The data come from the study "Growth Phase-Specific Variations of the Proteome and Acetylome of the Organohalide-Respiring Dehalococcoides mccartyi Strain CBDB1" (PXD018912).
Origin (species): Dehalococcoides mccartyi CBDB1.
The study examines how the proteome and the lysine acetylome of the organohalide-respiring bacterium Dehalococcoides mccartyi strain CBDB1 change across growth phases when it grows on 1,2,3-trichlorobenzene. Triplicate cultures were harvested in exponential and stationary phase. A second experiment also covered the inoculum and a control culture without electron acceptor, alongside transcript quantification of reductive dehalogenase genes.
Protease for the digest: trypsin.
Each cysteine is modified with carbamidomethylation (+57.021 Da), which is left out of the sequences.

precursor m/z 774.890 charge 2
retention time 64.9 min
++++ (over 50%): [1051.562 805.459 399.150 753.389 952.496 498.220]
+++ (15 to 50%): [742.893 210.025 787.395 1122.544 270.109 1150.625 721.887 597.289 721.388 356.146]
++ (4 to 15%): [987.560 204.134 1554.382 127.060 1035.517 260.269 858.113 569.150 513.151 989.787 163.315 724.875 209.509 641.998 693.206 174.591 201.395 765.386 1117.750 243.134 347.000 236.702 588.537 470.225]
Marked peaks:
805.459  y6
952.496  y7
1051.562  y8
1150.625  y9
270.109  b2
399.150  b3
498.220  b4
597.289  b5
987.560  y8-64
470.225  a4
742.893  parent-64^2
243.134  internal EL
Proposed peptide: (carb)-PEEVVM(ox)PYELRK (0.40)
Precursor neutral mass: 1547.765 Da